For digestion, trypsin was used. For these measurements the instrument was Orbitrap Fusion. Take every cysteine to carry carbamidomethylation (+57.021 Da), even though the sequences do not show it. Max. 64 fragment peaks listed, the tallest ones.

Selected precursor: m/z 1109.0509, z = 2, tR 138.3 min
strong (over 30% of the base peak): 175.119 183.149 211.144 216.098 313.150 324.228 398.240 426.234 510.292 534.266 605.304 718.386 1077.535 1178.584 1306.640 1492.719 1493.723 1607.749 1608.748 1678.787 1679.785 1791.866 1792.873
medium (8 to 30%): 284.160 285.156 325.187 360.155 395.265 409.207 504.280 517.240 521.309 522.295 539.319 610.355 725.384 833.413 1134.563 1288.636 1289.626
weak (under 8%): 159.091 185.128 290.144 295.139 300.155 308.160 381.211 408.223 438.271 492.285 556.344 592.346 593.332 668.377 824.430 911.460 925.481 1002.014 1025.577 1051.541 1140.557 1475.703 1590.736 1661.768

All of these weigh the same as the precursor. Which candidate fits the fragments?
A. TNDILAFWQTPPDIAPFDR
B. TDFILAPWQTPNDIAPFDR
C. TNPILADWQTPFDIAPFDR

It is C, TNPILADWQTPFDIAPFDR. Count the b and y ions that match: 7 for A, 6 for B and 21 for C.

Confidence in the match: 0.99
Peak identities: 159.091 immonium W, 175.119 y1+, 183.149 internal PI-CO, 185.128 internal LA, 211.144 internal PI, 216.098 b2+, 285.156 a3+, 290.144 y2+, 295.139 b3-H2O+, 300.155 internal LAD, 313.150 b3+, 324.228 internal PIL, 325.187 internal NPI, 360.155 internal PFD, 395.265 internal PILA, 398.240 a4+, 408.223 b4-H2O+, 409.207 b4-NH3+, 426.234 b4+, 438.271 internal NPIL, 510.292 internal PILAD, 517.240 y4-NH3+, 521.309 b5-H2O+, 522.295 b5-NH3+, 534.266 y4+, 539.319 b5+, 592.346 b6-H2O+, 593.332 b6-NH3+, 605.304 y5+, 610.355 b6+, 718.386 y6+, 725.384 b7+, 833.413 y7+, 911.460 b8+, 1077.535 y9+, 1140.557 b10+, 1178.584 y10+, 1288.636 y11-H2O+, 1289.626 y11-NH3+, 1306.640 y11+, 1475.703 y12-NH3+, 1492.719 y12+, 1493.723 y12+ iso1, 1607.749 y13+, 1608.748 y13+ iso1, 1661.768 y14-NH3+, 1678.787 y14+, 1679.785 y14+ iso1, 1791.866 y15+, 1792.873 y15+ iso1